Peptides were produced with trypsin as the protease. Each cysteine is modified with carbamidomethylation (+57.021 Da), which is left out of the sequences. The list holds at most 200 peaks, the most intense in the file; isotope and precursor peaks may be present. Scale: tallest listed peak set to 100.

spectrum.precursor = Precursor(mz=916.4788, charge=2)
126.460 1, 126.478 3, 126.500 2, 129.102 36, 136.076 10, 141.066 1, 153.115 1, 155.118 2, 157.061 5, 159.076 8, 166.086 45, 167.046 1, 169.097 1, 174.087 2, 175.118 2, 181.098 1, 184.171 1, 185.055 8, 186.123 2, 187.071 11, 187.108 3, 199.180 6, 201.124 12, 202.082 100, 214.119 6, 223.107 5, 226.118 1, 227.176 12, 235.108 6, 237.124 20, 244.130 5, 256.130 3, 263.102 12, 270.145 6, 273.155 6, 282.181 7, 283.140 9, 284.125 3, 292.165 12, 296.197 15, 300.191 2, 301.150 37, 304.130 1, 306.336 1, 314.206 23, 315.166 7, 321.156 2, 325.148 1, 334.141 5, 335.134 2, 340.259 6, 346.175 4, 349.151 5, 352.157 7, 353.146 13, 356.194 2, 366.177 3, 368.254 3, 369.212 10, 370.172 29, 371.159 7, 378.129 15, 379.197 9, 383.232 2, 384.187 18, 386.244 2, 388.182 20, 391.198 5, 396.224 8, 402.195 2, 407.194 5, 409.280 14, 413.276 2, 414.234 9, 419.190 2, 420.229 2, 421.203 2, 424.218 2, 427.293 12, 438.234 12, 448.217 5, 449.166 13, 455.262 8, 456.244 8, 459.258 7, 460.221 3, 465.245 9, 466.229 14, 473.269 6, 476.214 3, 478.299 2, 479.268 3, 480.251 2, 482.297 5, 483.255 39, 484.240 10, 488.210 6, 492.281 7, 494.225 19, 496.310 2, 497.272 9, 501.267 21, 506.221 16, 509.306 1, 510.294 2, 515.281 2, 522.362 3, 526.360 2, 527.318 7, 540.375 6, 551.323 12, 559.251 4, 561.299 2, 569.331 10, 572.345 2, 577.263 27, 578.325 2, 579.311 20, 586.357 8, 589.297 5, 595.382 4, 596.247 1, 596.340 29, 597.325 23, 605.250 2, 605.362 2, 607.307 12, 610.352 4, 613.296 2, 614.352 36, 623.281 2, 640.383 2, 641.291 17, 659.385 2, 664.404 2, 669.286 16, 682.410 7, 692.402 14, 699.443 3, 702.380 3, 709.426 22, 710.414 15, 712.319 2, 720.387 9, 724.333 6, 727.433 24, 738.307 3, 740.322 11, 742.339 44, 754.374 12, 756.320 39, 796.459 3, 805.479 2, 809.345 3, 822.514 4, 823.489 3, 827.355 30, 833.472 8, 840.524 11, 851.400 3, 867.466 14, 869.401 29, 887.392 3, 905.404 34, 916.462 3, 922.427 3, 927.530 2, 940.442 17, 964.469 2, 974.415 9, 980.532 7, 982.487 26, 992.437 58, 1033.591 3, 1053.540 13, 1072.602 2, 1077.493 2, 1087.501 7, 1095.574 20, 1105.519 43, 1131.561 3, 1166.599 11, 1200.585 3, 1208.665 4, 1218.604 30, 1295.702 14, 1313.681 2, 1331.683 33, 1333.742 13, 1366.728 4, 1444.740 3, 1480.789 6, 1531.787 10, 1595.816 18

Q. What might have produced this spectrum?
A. SNVSLLLLSYKDFDAF (firm, 99%)

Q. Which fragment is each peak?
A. 136.076 = Y immonium | 159.076 = internal DA-CO | 166.086 = y1 | 169.097 = internal VS-H2O | 174.087 = a2 | 185.055 = b2-NH3 | 186.123 = internal NV-CO | 187.071 = internal DA | 187.108 = internal VS | 199.180 = internal LL-CO | 201.124 = internal SL | 202.082 = b2 | 214.119 = internal NV | 227.176 = internal LL | 235.108 = internal DF-CO | 237.124 = y2 | 244.130 = internal KD | 263.102 = internal DF | 273.155 = a3 | 282.181 = internal VSL-H2O | 283.140 = b3-H2O | 284.125 = b3-NH3 | 292.165 = internal YK | 296.197 = internal SLL-H2O | 300.191 = internal VSL | 301.150 = b3 | 314.206 = internal SLL | 334.141 = y3-H2O | 340.259 = internal LLL | 370.172 = b4-H2O | 371.159 = b4-NH3 | 378.129 = internal DFD | 379.197 = internal SYK | 388.182 = b4 | 391.198 = internal KDF | 407.194 = internal YKD | 413.276 = internal VSLL | 414.234 = internal NVSL | 427.293 = internal SLLL | 449.166 = internal DFDA | 473.269 = a5 | 483.255 = b5-H2O | 484.240 = b5-NH3 | 488.210 = y8-NH3++ | 492.281 = internal LSYK | 494.225 = internal SYKD | 501.267 = b5 | 506.221 = internal KDFD | 586.357 = a6 | 596.340 = b6-H2O | 597.325 = b6-NH3 | 614.352 = b6 | 699.443 = a7 | 709.426 = b7-H2O | 710.414 = b7-NH3 | 724.333 = y6-H2O | 727.433 = b7 | 742.339 = y6 | 822.514 = b8-H2O | 823.489 = b8-NH3 | 840.524 = b8 | 887.392 = y7-H2O | 905.404 = y7 | 974.415 = y8-H2O | 992.437 = y8 | 1072.602 = b10-H2O | 1087.501 = y9-H2O | 1105.519 = y9 | 1200.585 = y10-H2O | 1218.604 = y10 | 1313.681 = y11-H2O | 1331.683 = y11 | 1333.742 = b12 | 1480.789 = b13 | 1595.816 = b14